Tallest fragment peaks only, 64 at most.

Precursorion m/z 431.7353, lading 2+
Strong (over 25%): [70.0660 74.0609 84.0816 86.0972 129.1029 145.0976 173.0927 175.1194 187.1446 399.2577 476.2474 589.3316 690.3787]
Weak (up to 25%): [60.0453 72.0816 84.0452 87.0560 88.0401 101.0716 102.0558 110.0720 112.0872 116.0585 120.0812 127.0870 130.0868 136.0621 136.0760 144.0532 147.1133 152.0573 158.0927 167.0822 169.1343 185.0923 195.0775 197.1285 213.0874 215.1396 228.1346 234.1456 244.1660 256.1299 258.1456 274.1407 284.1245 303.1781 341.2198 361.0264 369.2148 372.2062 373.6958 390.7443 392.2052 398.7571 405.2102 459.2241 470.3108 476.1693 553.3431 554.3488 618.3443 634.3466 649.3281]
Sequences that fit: {"TATIATER": 0.99}
Modifications: none | Chemical formula: C35H63N11O14 | Calculated mass: 861.4556 Da | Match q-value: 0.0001 | Residues whose order the peaks leave open: T1-A2, T6-E7
Peak assignments: 175.1194 -> y1, 405.2102 -> y3, 476.2474 -> y4, 589.3316 -> y5, 690.3787 -> y6, 173.0927 -> b2, 274.1407 -> b3, 158.0927 -> y1-NH3, 459.2241 -> y4-NH3, 372.2062 -> y7-H2O++, 256.1299 -> b3-H2O, 369.2148 -> b4-H2O, 74.0609 -> a1, 145.0976 -> a2, 187.1446 -> TI-CO internal, 197.1285 -> TI-H2O internal, 215.1396 -> TI internal, 84.0452 -> Imm-E-H2O, 86.0972 -> Imm-L/I, 102.0558 -> Imm-E, 112.0872 -> Imm-R-NH3

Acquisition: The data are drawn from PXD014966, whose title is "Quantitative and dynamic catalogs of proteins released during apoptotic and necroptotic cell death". The material is from Homo sapiens. Conditions of this sample: time: 7 h; method: label-free. The digesting enzyme was trypsin. Spectra were acquired by HCD fragmentation.